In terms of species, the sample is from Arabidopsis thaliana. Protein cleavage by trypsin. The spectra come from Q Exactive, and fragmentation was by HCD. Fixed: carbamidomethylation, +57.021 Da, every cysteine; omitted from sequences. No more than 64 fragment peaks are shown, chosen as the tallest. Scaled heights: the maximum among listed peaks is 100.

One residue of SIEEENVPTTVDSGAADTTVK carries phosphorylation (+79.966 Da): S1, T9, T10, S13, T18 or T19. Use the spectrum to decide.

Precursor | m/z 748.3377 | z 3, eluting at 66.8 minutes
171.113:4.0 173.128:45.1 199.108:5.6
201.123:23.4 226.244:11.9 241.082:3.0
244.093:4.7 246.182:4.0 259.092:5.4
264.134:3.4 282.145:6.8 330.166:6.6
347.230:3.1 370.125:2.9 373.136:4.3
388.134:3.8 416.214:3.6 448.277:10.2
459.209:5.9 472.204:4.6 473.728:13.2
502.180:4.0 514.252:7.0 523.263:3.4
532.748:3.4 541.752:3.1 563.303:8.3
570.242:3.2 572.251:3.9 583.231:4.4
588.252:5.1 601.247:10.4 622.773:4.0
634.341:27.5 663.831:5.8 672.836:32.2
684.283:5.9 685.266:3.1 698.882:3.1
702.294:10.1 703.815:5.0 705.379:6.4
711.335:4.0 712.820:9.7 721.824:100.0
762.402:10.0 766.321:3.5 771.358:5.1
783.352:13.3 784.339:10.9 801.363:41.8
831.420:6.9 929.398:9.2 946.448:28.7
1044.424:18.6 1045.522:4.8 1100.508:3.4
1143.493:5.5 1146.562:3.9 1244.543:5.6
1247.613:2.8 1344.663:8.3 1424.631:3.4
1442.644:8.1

On the basis of y9 at 929.398, y10 at 1044.424 and y11 at 1143.493, the site that fits is S13, not T10. Modification at S13 explains y9 at 929.398, y10 at 1044.424 and y12 at 1244.543; modification at T9 does not. Evidence: y4 at 448.277, y6 at 634.341 and y8 at 762.402. Fits S13. Does not fit T18. S13 carries the modification: SIEEENVPTTVDS(ph)GAADTTVK.

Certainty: almost certain
Assigned peaks:
171.113  PT-28 internal
173.128  a2
199.108  PT internal
201.123  b2
241.082  EE-18 internal
244.093  EN internal
246.182  y2
259.092  EE internal
330.166  b3
347.230  y3
370.125  EEE-18 internal
373.136  EEN internal
388.134  EEE internal
416.214  y9-98^2
448.277  y4
459.209  b4
472.204  EENV internal
473.728  y10-98^2
502.180  EEEN internal
514.252  PTTVD internal
523.263  y11-98^2
563.303  y5
570.242  b5-18
572.251  y11^2
588.252  b5
622.773  y12^2
634.341  y6
672.836  y14-98^2
684.283  b6-18
685.266  b6-17
702.294  b6
705.379  y7
712.820  y14-18^2
721.824  y14^2
762.402  y8
771.358  y15^2
783.352  b7-18
784.339  b7-17
801.363  b7
831.420  y9-98
929.398  y9
946.448  y10-98
1044.424  y10
1045.522  y11-98
1100.508  b10
1143.493  y11
1146.562  y12-98
1244.543  y12
1247.613  y13-98
1344.663  y14-98
1424.631  y14-18
1442.644  y14